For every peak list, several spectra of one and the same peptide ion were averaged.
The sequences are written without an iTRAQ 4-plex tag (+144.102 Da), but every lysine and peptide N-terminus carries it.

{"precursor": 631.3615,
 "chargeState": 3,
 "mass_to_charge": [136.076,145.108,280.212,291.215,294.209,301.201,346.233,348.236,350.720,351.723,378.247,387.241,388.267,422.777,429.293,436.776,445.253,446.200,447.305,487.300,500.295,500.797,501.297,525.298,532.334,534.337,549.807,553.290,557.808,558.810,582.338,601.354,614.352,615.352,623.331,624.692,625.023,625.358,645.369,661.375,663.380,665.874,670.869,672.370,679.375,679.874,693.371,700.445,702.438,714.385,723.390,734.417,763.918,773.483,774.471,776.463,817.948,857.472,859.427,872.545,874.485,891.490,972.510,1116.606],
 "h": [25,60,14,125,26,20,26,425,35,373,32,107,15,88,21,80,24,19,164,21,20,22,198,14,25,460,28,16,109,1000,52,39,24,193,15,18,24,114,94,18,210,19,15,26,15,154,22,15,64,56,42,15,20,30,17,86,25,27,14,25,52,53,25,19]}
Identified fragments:
145.108 intact tag
291.215 y1
294.209 b3 2+
348.236 y2
351.723 b4 2+
387.241 b5 2+
429.293 y3-H2O
436.776 b6 2+
445.253 internal GKD
447.305 y3
501.297 b7 2+
534.337 y4
549.807 b8-H2O 2+
558.810 b8 2+
615.352 b9 2+
625.358 p-H2O 3+
645.369 y5-H2O
663.380 y5
670.869 b10-H2O 2+
679.874 b10 2+
702.438 b4
714.385 b11-H2O 2+
723.390 b11 2+
763.918 b12-H2O 2+
773.483 b5
776.463 y6
817.948 y13 2+
872.545 b6
891.490 y7
1116.606 b8
Interpretation: LGKDAVEDLESVGK
Conf.: 0.99
Chemical formula: C74[13C]9H142N19[15N]3O27
Calculated monoisotopic mass: 1891.0628 Da
Matched intensity: 82%
Order not fixed by the main ion series: G2-K3

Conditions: The sample was prepared from Plasmodium falciparum. Acquired with HCD fragmentation.